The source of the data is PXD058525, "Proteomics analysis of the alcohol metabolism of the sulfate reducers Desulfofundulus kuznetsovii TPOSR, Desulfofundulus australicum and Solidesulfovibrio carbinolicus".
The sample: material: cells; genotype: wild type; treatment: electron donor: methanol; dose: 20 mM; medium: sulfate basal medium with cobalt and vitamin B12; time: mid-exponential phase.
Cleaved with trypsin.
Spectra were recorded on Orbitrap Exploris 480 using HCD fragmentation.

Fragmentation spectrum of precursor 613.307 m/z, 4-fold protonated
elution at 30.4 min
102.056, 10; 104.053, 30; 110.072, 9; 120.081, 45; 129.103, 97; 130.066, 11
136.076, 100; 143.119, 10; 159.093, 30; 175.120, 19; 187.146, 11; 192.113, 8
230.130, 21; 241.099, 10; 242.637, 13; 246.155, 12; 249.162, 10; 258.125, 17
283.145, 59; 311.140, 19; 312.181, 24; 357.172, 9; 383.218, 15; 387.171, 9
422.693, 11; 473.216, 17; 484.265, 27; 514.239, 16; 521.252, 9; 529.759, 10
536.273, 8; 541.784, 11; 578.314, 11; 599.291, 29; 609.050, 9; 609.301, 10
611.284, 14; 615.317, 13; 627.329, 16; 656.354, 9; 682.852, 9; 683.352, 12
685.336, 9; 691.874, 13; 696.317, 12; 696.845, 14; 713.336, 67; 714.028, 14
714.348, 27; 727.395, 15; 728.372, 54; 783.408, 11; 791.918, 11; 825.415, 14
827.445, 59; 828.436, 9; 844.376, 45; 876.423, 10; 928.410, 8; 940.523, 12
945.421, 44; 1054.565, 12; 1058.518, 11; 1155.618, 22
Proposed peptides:
#1 YFKGDTLKEFYLTMNDTHAR (very high, 99%)
Modifications: none | Elemental formula: C111H164N28O33S | Share of listed intensity explained: 56% | Bonds covered: 14 of 19 | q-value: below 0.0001 | Observed mass: 2449.199 Da | Order taken from the database: Y1-F2, K3-D5, T6-L7, K8-E9
Fragment ions: 102.056 is imm. E, 104.053 is imm. M, 110.072 is imm. H, 120.081 is imm. F, 136.076 is imm. Y, 175.120 is y1+, 192.113 is y3++, 242.637 is y4++, 246.155 is y2+, 283.145 is a2+, 311.140 is b2+, 357.172 is y6++, 383.218 is y3+, 422.693 is y7++, 473.216 is y8++, 484.265 is y4+, 521.252 is y9-NH3++, 529.759 is y9++, 536.273 is b13+++, 541.784 is b9++, 599.291 is y5+, 609.050 is precursor-NH3++++, 609.301 is precursor-NH3++++ 13C, 611.284 is b5+, 615.317 is b10++, 696.317 is y6-NH3+, 696.845 is b11++, 713.336 is y6+, 714.028 is y18+++, 825.415 is b7+, 844.376 is y7+, 928.410 is y8-NH3+, 945.421 is y8+, 1058.518 is y9+
Probably co-isolated: WAEAAGVTNIVTLSDHR (3+), giving 258.125 is b2+, 312.181 is y2+, 387.171 is b3+, 514.239 is y4+, 627.329 is y5+, 685.336 is b7+, 728.372 is y6+, 827.445 is y7+, 940.523 is y8+, 1054.565 is y9+, 1155.618 is y10+